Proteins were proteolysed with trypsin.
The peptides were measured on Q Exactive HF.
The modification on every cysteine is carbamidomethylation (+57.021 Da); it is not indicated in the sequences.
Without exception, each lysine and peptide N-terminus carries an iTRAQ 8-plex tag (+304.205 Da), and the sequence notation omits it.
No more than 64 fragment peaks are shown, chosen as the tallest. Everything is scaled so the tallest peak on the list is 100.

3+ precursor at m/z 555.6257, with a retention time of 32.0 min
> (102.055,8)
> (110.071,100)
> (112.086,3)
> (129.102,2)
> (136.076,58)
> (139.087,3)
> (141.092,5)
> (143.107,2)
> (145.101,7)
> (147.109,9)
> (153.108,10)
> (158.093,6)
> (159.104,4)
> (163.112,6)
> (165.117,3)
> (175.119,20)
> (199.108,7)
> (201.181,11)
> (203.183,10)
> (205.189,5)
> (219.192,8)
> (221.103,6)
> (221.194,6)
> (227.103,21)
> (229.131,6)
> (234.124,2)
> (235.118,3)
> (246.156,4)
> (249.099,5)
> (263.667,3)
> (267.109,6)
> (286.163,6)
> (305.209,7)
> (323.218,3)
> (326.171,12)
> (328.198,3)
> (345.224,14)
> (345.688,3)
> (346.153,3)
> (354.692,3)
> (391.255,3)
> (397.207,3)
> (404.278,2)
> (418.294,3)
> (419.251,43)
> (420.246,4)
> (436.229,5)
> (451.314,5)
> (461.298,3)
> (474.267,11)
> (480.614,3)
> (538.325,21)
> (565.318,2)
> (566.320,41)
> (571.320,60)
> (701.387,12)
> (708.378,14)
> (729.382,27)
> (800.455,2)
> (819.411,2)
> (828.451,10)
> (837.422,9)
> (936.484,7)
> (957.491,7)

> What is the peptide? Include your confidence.
NFYVEHPEVAR
Est. probability: 0.99

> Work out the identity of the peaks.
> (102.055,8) immonium E
> (110.071,100) immonium H
> (112.086,3) immonium R-NH3
> (129.102,2) none
> (136.076,58) immonium Y
> (139.087,3) none
> (141.092,5) none
> (143.107,2) none
> (145.101,7) none
> (147.109,9) none
> (153.108,10) none
> (158.093,6) y1-NH3
> (159.104,4) none
> (163.112,6) none
> (165.117,3) none
> (175.119,20) y1
> (199.108,7) internal PE-CO
> (201.181,11) none
> (203.183,10) none
> (205.189,5) none
> (219.192,8) none
> (221.103,6) none
> (221.194,6) none
> (227.103,21) internal PE
> (229.131,6) y2-NH3
> (234.124,2) none
> (235.118,3) internal HP
> (246.156,4) y2
> (249.099,5) internal EH-H2O
> (263.667,3) none
> (267.109,6) internal EH
> (286.163,6) y5²⁺
> (305.209,7) none
> (323.218,3) none
> (326.171,12) internal PEV
> (328.198,3) y3-NH3
> (345.224,14) y3
> (345.688,3) y6-H2O²⁺
> (346.153,3) none
> (354.692,3) y6²⁺
> (391.255,3) a1
> (397.207,3) internal PEVA
> (404.278,2) none
> (418.294,3) none
> (419.251,43) b1
> (420.246,4) none
> (436.229,5) none
> (451.314,5) none
> (461.298,3) none
> (474.267,11) y4
> (480.614,3) none
> (538.325,21) a2
> (565.318,2) none
> (566.320,41) b2
> (571.320,60) y5
> (701.387,12) a3
> (708.378,14) y6
> (729.382,27) b3
> (800.455,2) a4
> (819.411,2) y7-H2O
> (828.451,10) b4
> (837.422,9) y7
> (936.484,7) y8
> (957.491,7) b5